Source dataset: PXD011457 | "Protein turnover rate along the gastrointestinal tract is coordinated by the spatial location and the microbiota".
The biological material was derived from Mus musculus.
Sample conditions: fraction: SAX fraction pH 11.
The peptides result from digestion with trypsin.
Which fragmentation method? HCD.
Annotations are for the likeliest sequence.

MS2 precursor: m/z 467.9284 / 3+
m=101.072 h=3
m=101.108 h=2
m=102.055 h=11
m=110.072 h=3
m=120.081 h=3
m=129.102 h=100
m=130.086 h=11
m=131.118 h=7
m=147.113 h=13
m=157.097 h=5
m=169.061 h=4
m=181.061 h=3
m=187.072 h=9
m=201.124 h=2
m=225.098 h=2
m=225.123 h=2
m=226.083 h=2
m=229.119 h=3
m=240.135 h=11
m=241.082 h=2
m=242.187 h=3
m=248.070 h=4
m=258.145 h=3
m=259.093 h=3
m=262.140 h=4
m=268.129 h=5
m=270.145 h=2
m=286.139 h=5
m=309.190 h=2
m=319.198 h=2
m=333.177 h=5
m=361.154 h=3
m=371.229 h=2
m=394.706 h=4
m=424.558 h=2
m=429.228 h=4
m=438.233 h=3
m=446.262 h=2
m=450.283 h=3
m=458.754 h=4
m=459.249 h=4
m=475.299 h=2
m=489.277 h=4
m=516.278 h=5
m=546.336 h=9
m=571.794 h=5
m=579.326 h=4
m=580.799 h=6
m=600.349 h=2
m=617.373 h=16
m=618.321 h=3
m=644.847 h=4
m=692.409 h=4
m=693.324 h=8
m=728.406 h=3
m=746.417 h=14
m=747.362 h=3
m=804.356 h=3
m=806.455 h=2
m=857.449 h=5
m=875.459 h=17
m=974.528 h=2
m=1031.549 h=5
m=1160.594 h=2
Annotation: 101.108 [Imm-K] | 102.055 [Imm-E] | 129.102 [y1-H2O] | 130.086 [y1-NH3] | 147.113 [y1] | 201.124 [y2-NH3] | 242.187 [b2] | 268.129 [EGV-H2O internal] | 286.139 [EGV internal] | 309.190 [y6^2] | 319.198 [y3] | 371.229 [b3] | 429.228 [y8-H2O^2] | 438.233 [y8^2] | 475.299 [y4] | 516.278 [y10^2] | 546.336 [y5] | 571.794 [y11-H2O^2] | 580.799 [y11^2] | 600.349 [y6-NH3] | 617.373 [y6] | 644.847 [y12^2] | 728.406 [y7-H2O] | 746.417 [y7] | 857.449 [y8-H2O] | 875.459 [y8] | 974.528 [y9] | 1031.549 [y10] | 1160.594 [y11]
Best candidate: IKEGVEEAARTAK (0.99)
PTMs: none
Elemental formula: C59H104N18O21
Precursor error: +0.7 ppm
Share of listed intensity explained: 67%
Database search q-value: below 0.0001
Protein match: Mitochondrial import inner membrane translocase subunit TIM44 (Timm44, O35857)
Organism: Mus musculus
Measured neutral mass: 1400.763 Da